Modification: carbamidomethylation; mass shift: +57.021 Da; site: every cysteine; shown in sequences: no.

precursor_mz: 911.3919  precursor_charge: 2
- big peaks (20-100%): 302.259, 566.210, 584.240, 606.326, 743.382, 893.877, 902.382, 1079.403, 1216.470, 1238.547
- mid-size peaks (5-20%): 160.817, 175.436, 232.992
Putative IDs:
1) [Acetyl]-TDTSHHDQDHPTFNK	40%
2) none of these	60%
Precursor neutral mass: 1820.769 Da
Peak identities:
b5-18	566.210
b5	584.240
y5	606.326
y6	743.382
precursor-18^2+	902.382
b9	1079.403
b10	1216.470
y10	1238.547

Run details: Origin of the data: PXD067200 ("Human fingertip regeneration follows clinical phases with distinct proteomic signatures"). The sample was sourced from Homo sapiens. The sample: material: wound fluid; clinical group: fingertip amputation wound; treatment: silicone finger cap. The digesting enzyme was trypsin. Note that the instrument was Q Exactive HF.